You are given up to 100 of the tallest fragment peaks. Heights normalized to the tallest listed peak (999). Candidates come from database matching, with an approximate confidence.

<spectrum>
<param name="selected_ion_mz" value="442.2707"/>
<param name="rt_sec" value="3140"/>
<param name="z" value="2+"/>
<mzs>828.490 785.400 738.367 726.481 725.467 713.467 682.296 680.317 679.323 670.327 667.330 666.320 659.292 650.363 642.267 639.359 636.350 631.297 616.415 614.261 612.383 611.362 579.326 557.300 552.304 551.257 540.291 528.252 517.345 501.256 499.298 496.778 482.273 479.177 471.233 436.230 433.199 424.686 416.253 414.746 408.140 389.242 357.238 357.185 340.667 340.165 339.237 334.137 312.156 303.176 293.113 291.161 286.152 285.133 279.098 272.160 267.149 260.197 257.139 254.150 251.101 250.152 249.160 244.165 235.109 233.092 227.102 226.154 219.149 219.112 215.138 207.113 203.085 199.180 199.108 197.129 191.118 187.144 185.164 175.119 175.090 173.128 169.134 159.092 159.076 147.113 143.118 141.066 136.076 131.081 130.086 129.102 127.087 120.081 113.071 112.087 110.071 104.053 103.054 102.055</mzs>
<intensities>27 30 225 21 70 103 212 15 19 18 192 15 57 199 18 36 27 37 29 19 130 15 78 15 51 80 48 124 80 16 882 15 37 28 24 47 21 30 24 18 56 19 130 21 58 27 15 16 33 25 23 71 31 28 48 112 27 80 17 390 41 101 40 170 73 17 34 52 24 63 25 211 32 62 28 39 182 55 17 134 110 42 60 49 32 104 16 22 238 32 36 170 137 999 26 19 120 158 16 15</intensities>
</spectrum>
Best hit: GTLIPVQR
Est. probability: 99%
Alternative assignments: -
PTMs: none
Calculated monoisotopic mass: 882.5287 Da
Mass error: -2.1 ppm
Share of listed intensity explained: 27%
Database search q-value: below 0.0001
Precursor neutral mass: 882.527 Da
Order not fixed by the main ion series: G1-T2, P5-V6
Annotated peaks:
ion	m/z
Imm-R-NH3	112.087
a2	131.081
b2-H2O	141.066
b2	159.076
y1	175.119
a3	244.165
y4 2+	250.152
b3-H2O	254.150
b3	272.160
y2-NH3	286.152
y2	303.176
y4-NH3	482.273
y4	499.298
y5	612.383
y6	725.467
Probable second peptide in the scan: FADYELK, 2+, precursor 443.22. Ions: y1 147.113, b2 219.112, y2 260.197, b3 334.137, y4 552.304, y5 667.330, y6 738.367

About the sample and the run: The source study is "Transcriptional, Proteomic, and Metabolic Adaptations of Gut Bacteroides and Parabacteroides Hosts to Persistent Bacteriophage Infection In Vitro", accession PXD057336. Digested with trypsin. MS instrument: Orbitrap Exploris 480 | fragmentation: HCD.